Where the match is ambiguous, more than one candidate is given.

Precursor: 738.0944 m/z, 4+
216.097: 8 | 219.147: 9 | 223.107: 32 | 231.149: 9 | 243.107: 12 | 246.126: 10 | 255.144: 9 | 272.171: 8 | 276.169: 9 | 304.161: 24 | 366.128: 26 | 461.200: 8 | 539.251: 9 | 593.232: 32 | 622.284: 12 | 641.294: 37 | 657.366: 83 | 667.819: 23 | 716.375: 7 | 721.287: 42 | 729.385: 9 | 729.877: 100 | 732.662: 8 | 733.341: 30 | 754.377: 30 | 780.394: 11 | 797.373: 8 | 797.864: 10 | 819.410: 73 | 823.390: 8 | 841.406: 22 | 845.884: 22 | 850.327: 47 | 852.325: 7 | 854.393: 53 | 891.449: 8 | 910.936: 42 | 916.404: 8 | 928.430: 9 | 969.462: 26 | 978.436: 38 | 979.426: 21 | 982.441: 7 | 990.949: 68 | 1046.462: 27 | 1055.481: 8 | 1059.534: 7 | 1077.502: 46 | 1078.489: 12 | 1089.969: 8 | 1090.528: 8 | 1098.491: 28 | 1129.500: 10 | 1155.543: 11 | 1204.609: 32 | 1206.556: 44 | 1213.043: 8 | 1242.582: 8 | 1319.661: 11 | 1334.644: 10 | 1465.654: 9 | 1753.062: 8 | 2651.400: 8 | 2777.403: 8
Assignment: KFSYDLSQC(+57.02)INQMKEVKEQC(+57.02)EER
How sure: firm
Lower-ranked matches: none
Modifications: carbamidomethylation on C9 and carbamidomethylation on C20; Theoretical neutral mass: 2948.3467 Da; Matched intensity: 60%; Protein match: Golgi membrane protein 1 (GOLM1, Q8NBJ4); Observed mass: 2948.348 Da; Order not fixed by the main ion series: K1-F2, S3-D5, C20-E21, E22-R23
Peak assignments: 216.10 (int. SQ), 243.11 (int. NQ), 276.17 (b2), 304.16 (y2), 366.13 (int. SYD), 539.25 (y8(2+)), 593.23 (y4), 641.29 (b5), 667.82 (y10(2+)), 721.29 (y5), 732.66 (y17(3+)), 733.34 (y11(2+)), 754.38 (b6), 797.37 (y12(2+)), 823.39 (b7-18), 841.41 (b7), 845.88 (y13-17(2+)), 850.33 (y6), 854.39 (y13(2+)), 910.94 (y14(2+)), 928.43 (b15-17(2+)), 969.46 (b8), 978.44 (y7), 982.44 (y15-17(2+)), 990.95 (y15(2+)), 1046.46 (y16-17(2+)), 1077.50 (y8), 1089.97 (y17-17(2+)), 1098.49 (y17(2+)), 1129.50 (b9), 1206.56 (y9), 1242.58 (b10), 1334.64 (y10), 1465.65 (y11)

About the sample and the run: Organism of origin: Homo sapiens. Conditions of this sample: material: urine; method: MStern blot, Q Exactive, 75 min gradient, DDA. Proteolysis: trypsin. The peptide ions were fragmented by HCD.